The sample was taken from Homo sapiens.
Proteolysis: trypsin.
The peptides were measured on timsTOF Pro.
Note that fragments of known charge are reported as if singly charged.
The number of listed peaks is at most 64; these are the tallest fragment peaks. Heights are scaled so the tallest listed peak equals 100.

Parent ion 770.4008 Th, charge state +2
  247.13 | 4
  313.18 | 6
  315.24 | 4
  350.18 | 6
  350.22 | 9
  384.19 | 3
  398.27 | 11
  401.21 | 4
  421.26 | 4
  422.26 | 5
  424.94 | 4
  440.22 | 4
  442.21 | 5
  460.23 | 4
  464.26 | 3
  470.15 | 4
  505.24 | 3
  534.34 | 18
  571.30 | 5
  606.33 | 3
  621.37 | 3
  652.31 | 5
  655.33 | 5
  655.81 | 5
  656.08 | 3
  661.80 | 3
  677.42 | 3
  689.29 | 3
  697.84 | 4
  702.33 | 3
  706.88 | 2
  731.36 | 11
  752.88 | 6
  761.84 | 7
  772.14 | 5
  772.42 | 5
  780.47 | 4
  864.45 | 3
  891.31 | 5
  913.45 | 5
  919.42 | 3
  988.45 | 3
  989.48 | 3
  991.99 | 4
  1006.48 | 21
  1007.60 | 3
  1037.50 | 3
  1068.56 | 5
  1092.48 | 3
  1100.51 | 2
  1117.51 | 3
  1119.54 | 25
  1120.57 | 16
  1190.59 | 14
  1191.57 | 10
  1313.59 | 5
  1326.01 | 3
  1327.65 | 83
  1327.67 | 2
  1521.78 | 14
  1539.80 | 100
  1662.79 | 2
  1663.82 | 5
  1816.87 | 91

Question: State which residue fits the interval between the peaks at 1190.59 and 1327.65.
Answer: A difference of 137.06 is observed; it matches histidine (H), residue mass 137.06.

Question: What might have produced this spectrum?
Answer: VIHALSENELC(+57.02)VR
P(correct): 99%

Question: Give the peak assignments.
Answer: 1539.80 = p+, 1327.65 = y11+, 1119.54 = y9+, 1006.48 = y8+, 534.34 = b5+, 1190.59 = y10+, 350.22 = b3+, 655.33 = y11-H2O++, 655.81 = y11-NH3++, 460.23 = y7++, 401.21 = int(ALSE), 421.26 = b4+, 864.45 = b8+, 621.37 = b6+, 919.42 = y7+, 988.45 = y8-H2O+

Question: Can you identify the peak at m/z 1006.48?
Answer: The ion at m/z 1006.48 is y8+, corresponding to the last 8 residues (SENELCVR), charge 1+.